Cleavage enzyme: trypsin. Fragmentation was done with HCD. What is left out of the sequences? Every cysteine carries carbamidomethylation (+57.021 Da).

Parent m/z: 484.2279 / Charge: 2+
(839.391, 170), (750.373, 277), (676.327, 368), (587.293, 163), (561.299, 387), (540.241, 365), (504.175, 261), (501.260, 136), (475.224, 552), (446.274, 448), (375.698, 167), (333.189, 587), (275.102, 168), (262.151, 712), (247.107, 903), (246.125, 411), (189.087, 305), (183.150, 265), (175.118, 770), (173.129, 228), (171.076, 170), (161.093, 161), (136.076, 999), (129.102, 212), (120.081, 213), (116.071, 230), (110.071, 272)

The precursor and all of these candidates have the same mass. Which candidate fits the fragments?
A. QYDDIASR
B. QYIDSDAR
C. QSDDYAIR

Final answer: A, QYDDIASR. How many b and y ions does each candidate match? 7 for A, 3 for B and 2 for C.

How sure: 0.99
Identified fragments:
Imm-Y 136.076
y1 175.118
y2 262.151
y3 333.189
prec-H2O(2+) 475.224
y4 446.274
y5 561.299
y6 676.327
b4-H2O 504.175
y7 839.391
b2-NH3 275.102